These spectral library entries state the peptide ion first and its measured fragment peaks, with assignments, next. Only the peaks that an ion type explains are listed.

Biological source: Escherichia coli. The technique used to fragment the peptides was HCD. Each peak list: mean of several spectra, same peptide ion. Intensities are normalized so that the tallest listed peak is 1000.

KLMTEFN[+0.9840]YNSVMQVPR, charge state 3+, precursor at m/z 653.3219
[
* mass=136.076 I=468 label=immonium Y
* mass=158.092 I=35 label=y1-NH3
* mass=159.113 I=47 label=int SV-CO
* mass=169.098 I=35 label=int SV-H2O
* mass=169.134 I=62 label=int VP-CO
* mass=175.120 I=178 label=y1
* mass=184.072 I=40 label=int NS-H2O
* mass=187.108 I=37 label=int SV
* mass=197.129 I=59 label=int VP
* mass=202.083 I=50 label=int NS
* mass=231.097 I=33 label=int TE
* mass=233.094 I=37 label=int MT
* mass=242.187 I=28 label=b2
* mass=255.146 I=163 label=y2-NH3
* mass=260.107 I=82 label=int MQ
* mass=263.103 I=30 label=int FN[+0.9840]
* mass=272.172 I=266 label=y2
* mass=278.114 I=34 label=int YN
* mass=315.674 I=49 label=y5(2+)
* mass=355.217 I=27 label=b3-H2O
* mass=371.241 I=178 label=y3
* mass=373.228 I=62 label=b3
* mass=474.275 I=33 label=b4
* mass=481.290 I=33 label=y4-H2O
* mass=482.276 I=54 label=y4-NH3
* mass=499.300 I=339 label=y4
* mass=603.319 I=102 label=b5
* mass=606.280 I=68 label=b10-H2O(2+)
* mass=613.314 I=31 label=y5-NH3
* mass=615.280 I=37 label=b10(2+)
* mass=630.341 I=1000 label=y5
* mass=678.321 I=43 label=y11(2+)
* mass=729.410 I=240 label=y6
* mass=750.388 I=102 label=b6
* mass=816.442 I=234 label=y7
* mass=847.407 I=50 label=b7-H2O
* mass=848.419 I=53 label=b7-H2O 13C
* mass=865.417 I=172 label=b7
* mass=912.478 I=39 label=y8-H2O
* mass=913.462 I=57 label=y8-NH3
* mass=930.484 I=161 label=y8
* mass=1028.482 I=107 label=b8
* mass=1142.524 I=47 label=b9
* mass=1211.546 I=73 label=b10-H2O
* mass=1229.553 I=51 label=b10
]
How sure: 0.99

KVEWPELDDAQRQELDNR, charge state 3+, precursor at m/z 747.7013
[
* mass=159.093 I=51 label=immonium W
* mass=175.120 I=65 label=y1
* mass=200.177 I=25 label=a2
* mass=210.162 I=39 label=b2-H2O
* mass=211.145 I=40 label=b2-NH3
* mass=228.173 I=66 label=b2
* mass=272.137 I=57 label=y2-NH3
* mass=289.164 I=627 label=y2
* mass=316.131 I=60 label=int EW
* mass=339.206 I=55 label=b3-H2O
* mass=340.189 I=42 label=b3-NH3
* mass=357.216 I=85 label=b3
* mass=515.302 I=78 label=a4
* mass=517.277 I=35 label=y4
* mass=526.270 I=27 label=b4-NH3
* mass=543.297 I=113 label=b4
* mass=565.293 I=200 label=y9(2+)
* mass=622.807 I=181 label=y10(2+)
* mass=680.320 I=31 label=y11(2+)
* mass=736.862 I=83 label=y12(2+)
* mass=742.033 I=75 label=p-NH3(3+)
* mass=801.384 I=55 label=y13(2+)
* mass=849.912 I=1000 label=y14(2+)
* mass=933.948 I=25 label=y15-H2O(2+)
* mass=934.444 I=42 label=y15-NH3(2+)
* mass=942.953 I=363 label=y15(2+)
* mass=976.979 I=133 label=b16(2+)
* mass=997.503 I=26 label=b8
* mass=998.471 I=137 label=y16-H2O(2+)
* mass=1007.474 I=550 label=y16(2+)
* mass=1057.008 I=287 label=y17(2+)
* mass=1112.536 I=40 label=b9
* mass=1129.575 I=24 label=y9
]
How sure: 0.99

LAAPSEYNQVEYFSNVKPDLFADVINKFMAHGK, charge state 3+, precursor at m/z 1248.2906
[
* mass=256.166 I=210 label=b3
* mass=296.124 I=175 label=int PSE-H2O
* mass=314.135 I=236 label=int PSE
* mass=341.192 I=278 label=y3
* mass=412.229 I=174 label=y4
* mass=477.198 I=176 label=int PSEY
* mass=543.271 I=143 label=y5
* mass=569.294 I=109 label=b6
* mass=591.240 I=148 label=int PSEYN
* mass=690.339 I=198 label=y6
* mass=719.299 I=198 label=int PSEYNQ
* mass=732.356 I=93 label=b7
* mass=901.968 I=367 label=y16(2+)
* mass=932.479 I=260 label=y8
* mass=966.015 I=260 label=y17(2+)
* mass=974.458 I=98 label=b9
* mass=1015.547 I=91 label=y18(2+)
* mass=1045.562 I=224 label=y9
* mass=1072.576 I=101 label=y19(2+)
* mass=1116.086 I=207 label=y20(2+)
* mass=1144.634 I=286 label=y10
* mass=1163.242 I=549 label=y30(3+)
* mass=1186.922 I=231 label=y31(3+)
* mass=1189.625 I=238 label=y21(2+)
* mass=1202.573 I=92 label=b11
* mass=1259.660 I=185 label=y11
* mass=1271.161 I=276 label=y22(2+)
* mass=1326.680 I=106 label=y23-H2O(2+)
* mass=1330.695 I=232 label=y12
* mass=1335.682 I=468 label=y23(2+)
* mass=1385.215 I=318 label=y24(2+)
* mass=1440.728 I=150 label=y25-NH3(2+)
* mass=1449.249 I=153 label=y25(2+)
* mass=1477.766 I=205 label=y13
* mass=1497.755 I=110 label=y26-NH3(2+)
* mass=1506.261 I=299 label=y26(2+)
* mass=1587.792 I=279 label=y27(2+)
* mass=1590.847 I=233 label=y14
* mass=1643.299 I=92 label=y28-H2O(2+)
* mass=1652.315 I=100 label=y28(2+)
* mass=1695.826 I=176 label=y29(2+)
* mass=1735.848 I=139 label=y30-NH3(2+)
* mass=1744.349 I=354 label=y30(2+)
* mass=1802.929 I=1000 label=y16
* mass=1931.030 I=169 label=y17
]
How sure: 0.99